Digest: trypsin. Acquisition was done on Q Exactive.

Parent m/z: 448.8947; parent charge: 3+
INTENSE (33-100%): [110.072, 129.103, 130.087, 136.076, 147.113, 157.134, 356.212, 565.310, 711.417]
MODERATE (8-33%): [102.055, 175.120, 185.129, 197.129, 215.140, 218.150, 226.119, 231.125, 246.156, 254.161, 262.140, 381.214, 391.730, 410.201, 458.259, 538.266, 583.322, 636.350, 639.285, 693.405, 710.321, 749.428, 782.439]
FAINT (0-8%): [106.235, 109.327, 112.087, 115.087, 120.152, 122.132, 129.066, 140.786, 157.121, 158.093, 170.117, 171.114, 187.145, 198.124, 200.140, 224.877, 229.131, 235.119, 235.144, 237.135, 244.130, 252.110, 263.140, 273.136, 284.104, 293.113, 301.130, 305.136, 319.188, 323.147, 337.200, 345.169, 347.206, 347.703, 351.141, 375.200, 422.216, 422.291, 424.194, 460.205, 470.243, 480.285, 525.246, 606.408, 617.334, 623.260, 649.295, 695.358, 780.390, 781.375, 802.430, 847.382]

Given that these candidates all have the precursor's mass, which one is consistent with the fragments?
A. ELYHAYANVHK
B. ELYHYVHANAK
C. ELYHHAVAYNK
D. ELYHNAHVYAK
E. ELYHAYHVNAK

Option D, ELYHNAHVYAK.

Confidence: 99%
Annotation:
147.113 y1 +K
218.150 y2 +A
381.214 y3 +Y
480.285 y4 +V
617.334 y5 +H
802.430 y7 +NA
470.243 y8++ +H
129.103 y1-H2O
130.087 y1-NH3
200.140 y2-H2O
525.246 b4-H2O
639.285 b5-H2O
710.321 b6-H2O
847.382 b7-H2O
424.194 b7-H2O++
102.055 a1
215.140 a2
323.147 internal HNA
422.216 internal NAHV
460.205 internal HNAH
110.072 immonium H
136.076 immonium Y